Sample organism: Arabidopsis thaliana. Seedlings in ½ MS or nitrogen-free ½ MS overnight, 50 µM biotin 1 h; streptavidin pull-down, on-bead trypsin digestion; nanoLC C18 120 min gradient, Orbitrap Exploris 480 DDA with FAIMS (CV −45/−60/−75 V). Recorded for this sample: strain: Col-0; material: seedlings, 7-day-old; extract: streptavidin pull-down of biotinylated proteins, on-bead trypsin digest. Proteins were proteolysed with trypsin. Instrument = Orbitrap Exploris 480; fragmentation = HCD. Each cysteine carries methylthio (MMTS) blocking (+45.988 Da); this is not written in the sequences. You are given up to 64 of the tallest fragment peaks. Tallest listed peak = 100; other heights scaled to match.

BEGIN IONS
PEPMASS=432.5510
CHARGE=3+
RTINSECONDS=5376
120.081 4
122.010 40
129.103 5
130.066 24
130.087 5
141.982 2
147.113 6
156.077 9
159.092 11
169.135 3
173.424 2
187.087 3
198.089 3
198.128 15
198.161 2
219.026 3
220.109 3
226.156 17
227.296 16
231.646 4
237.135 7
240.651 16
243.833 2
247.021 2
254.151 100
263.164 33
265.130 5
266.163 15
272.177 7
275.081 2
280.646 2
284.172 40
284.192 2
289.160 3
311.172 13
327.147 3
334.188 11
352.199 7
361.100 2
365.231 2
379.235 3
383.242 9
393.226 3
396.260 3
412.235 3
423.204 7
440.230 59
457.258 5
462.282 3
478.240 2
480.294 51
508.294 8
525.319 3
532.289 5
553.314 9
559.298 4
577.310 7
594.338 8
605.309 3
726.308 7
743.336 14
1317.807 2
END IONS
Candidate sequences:
1. [+26.0157]-INWICNPVHK | 90%
Monoisotopic mass: 1294.6315 Da
Precursor mass error: -0.2 ppm
Intensity explained: 65%
Cleavages seen: 8 of 9
Neutral mass: 1294.631 Da
Fragment matches: y_1-18 (129.103); y_1-17 (130.087); y_1 (147.113); imm. W (159.092); a_2 (226.156); int VH (237.135); y_4(2+) (240.651); b_2 (254.151); y_2-18 (266.163); y_2 (284.172); y_5-17(2+) (289.160); int NPV (311.172); int PVH (334.188); int CNP (361.100); y_3-18 (365.231); y_3 (383.242); a_3 (412.235); b_3-17 (423.204); b_3 (440.230); y_4-18 (462.282); y_4 (480.294); a_4 (525.319); b_4 (553.314); y_5-17 (577.310); y_5 (594.338); y_6-17 (726.308); y_6 (743.336)